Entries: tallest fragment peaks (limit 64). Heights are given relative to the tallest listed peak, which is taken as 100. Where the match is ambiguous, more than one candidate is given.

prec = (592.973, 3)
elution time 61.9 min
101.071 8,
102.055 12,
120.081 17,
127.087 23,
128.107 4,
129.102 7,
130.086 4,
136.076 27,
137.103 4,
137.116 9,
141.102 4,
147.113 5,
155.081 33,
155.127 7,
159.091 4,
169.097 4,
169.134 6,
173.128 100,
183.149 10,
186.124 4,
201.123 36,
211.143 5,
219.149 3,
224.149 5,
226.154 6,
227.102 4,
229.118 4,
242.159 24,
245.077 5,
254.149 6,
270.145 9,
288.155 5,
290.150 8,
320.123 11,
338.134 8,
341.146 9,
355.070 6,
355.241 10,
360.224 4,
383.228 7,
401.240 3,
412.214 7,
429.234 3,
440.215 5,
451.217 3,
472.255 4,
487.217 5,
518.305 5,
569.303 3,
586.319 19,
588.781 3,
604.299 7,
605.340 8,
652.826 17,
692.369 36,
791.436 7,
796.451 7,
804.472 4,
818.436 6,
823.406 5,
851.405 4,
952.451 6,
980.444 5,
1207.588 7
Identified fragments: [(155.127, "y(1)+ +K(+8)"), (242.159, "y(2)+ +S"), (355.241, "y(3)+ +L"), (518.305, "y(4)+ +Y"), (605.340, "y(5)+ +S"), (692.369, "y(6)+ +S"), (791.436, "y(7)+ +V"), (201.123, "b(2)+ +TV"), (288.155, "b(3)+ +S"), (401.240, "b(4)+ +L"), (137.116, "y(1)-H2O+"), (224.149, "y(2)-H2O+"), (270.145, "b(3)-H2O+"), (383.228, "b(4)-H2O+"), (173.128, "a(2)+"), (229.118, "int LD"), (245.077, "int DE"), (320.123, "int SSY-H2O"), (338.134, "int SSY"), (429.234, "int SLLD"), (451.217, "int SSYL"), (102.055, "E immonium"), (136.076, "Y immonium")]
Likeliest peptide: TVSLLDENNVSSYLSK(+8) (0.99)
Mods: a heavy SILAC label on K16 | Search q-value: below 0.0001 | From protein: DNA-dependent protein kinase catalytic subunit (PRKDC, P78527) | Protein positions: 3303-3318 | Organism: Homo sapiens | Stretches of unproven order: T1-V2, L5-N9

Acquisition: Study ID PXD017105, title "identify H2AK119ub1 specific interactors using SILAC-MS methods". The sample originates from Homo sapiens. The sample: strain: HEK293T; material: nuclear extract pull-down; extract: mononucleosome pull-down, in-gel digest; bait: H2AK119ub1 mononucleosome and unmodified H2A mononucleosome mixed. Protease used: trypsin. The spectra come from Q Exactive, and fragmentation was by HCD.